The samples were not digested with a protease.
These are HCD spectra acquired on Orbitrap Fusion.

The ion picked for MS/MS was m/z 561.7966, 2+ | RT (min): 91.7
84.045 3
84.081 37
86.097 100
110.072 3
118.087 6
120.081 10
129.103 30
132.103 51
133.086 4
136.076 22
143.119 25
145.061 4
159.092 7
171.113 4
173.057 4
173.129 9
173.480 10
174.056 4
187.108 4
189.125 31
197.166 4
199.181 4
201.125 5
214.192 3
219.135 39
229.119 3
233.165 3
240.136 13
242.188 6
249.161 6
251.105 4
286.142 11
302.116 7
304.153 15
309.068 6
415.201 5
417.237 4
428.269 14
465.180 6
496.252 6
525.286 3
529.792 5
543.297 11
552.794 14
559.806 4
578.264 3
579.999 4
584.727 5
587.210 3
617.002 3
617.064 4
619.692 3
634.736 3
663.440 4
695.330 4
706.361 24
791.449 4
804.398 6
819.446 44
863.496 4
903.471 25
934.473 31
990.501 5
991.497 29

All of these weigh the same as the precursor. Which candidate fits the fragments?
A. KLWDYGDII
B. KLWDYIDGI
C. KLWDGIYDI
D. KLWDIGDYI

B = KLWDYIDGI. Matched b and y ions per candidate: 9 for A, 13 for B, 7 for C and 7 for D.

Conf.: 0.99
Ions assigned: 84.081: imm K-NH3; 86.097: imm L/I; 132.103: y1; 136.076: imm Y; 145.061: int DG-CO; 159.092: imm W; 171.113: y2-H2O; 173.057: int DG; 189.125: y2; 201.125: int ID-CO; 214.192: a2; 229.119: int ID; 242.188: b2; 286.142: y3-H2O; 302.116: int WD; 304.153: y3; 415.201: int LWD; 417.237: y4; 428.269: b3; 465.180: int WDY; 496.252: b8 2+; 525.286: b4-H2O; 543.297: b4; 552.794: prec-H2O 2+; 578.264: int LWDY; 695.330: y6; 706.361: b5; 791.449: a6; 819.446: b6; 934.473: b7; 991.497: b8